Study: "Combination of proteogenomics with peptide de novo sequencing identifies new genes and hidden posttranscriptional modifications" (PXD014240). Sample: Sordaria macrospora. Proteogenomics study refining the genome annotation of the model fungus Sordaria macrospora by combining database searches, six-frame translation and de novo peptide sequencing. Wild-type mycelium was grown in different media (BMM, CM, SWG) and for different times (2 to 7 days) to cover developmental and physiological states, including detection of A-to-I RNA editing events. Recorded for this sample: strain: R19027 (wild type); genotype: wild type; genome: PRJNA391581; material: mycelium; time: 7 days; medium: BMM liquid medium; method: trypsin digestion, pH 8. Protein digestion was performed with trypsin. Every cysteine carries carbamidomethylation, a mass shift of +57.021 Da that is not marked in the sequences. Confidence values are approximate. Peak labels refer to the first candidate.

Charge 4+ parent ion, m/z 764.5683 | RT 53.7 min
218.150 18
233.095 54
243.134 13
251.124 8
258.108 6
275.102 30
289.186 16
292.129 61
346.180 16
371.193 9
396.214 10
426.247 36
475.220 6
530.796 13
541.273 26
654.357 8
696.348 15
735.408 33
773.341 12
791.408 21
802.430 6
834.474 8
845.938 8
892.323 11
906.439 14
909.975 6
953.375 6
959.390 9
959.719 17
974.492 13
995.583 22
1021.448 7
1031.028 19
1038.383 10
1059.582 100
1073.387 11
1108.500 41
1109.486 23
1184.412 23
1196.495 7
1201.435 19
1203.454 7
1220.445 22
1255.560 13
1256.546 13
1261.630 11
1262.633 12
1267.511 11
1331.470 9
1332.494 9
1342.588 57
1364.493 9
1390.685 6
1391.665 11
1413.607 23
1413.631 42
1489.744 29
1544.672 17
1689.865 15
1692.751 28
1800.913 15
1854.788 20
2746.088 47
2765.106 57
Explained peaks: [(218.15, "y(2)"), (258.11, "int. QE"), (275.10, "b(2)-NH3"), (289.19, "y(3)"), (292.13, "b(2)"), (396.21, "y(7)++"), (426.25, "y(4)"), (541.27, "y(5)"), (654.36, "y(6)"), (791.41, "y(7)"), (892.32, "b(14)-NH3++"), (906.44, "y(8)"), (1038.38, "b(8)"), (1108.50, "y(10)"), (1184.41, "b(9)-NH3"), (1201.44, "b(9)"), (1255.56, "y(11)"), (1342.59, "y(12)"), (1364.49, "b(10)"), (1413.63, "y(13)"), (1544.67, "y(14)"), (1854.79, "y(16)"), (2746.09, "y(23)-H2O")]
Matches:
- YQEDYDHSYYFMASFSDDHIDHAAK (99%)
PTMs: none | Molecular formula: C137H179N33O46S | Calculated mass: 3054.2403 Da | Intensity explained: 44% | Backbone bonds with an ion: 16 of 24 | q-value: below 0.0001 | From protein: S-formylglutathione hydrolase (SMACR_02251, A0A8S8ZJR2) | Precursor neutral mass: 3054.244 Da | Order taken from the database: Y1-Q2, E3-S8, S16-D17, A24-K25
Probably co-isolated: TMLEQSLVESDPQVAEIM[Oxidation]KK/3 at m/z 764.72, with b(2) 233.10, b(3) 346.18, b(4) 475.22, y(6) 735.41, y(7) 834.47, y(9) 1059.58, y(12) 1390.69, y(13) 1489.74, y(15) 1689.87